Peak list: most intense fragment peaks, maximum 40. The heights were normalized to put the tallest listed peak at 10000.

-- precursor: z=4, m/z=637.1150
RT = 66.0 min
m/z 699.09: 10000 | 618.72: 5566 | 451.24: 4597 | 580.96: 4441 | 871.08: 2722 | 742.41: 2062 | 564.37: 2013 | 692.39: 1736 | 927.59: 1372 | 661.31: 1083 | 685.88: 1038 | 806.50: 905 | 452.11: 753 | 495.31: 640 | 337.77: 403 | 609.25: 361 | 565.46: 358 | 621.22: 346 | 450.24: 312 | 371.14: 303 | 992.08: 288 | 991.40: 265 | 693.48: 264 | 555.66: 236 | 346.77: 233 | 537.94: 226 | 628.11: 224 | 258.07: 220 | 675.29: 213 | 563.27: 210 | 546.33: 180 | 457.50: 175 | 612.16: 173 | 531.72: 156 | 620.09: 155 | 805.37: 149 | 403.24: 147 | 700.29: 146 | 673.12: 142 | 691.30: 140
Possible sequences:
1) [TMTpro]-DEEK[TMTpro]MELQEIQLK[TMTpro] (50%)
2) [TMTpro]-DEEK[TMTpro]MEIQEIQLK[TMTpro] (50%)
Annotation, taking the likeliest candidate: y1 +K[TMTpro] = 451.24, y2 +L = 564.37, y3 +Q = 692.39, y3++ = 346.77, b5++ = 621.22, b6++ +E = 685.88, b7++ +L = 742.41, b8++ +Q = 806.50, b9++ +E = 871.08, b10++ +I = 927.59, b11++ +Q = 991.40, y3-NH3 = 675.29, y1 13C = 452.11, y2 13C = 565.46, y3 13C = 693.48

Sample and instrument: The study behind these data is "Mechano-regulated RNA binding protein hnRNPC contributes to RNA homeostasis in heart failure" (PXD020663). Taxonomy: Homo sapiens. The study asks how extracellular matrix remodelling in heart failure changes the RNA-binding protein hnRNPC, its localisation to the sarcomeric Z-disk, and alternative splicing. The proteomics part uses hnRNPC immunoprecipitation and TMT-labelled quantitative proteomics. Enzyme used for proteolysis: trypsin. These are CID spectra acquired on Orbitrap Fusion Lumos. Expect fragment mass errors of up to 0.5 m/z.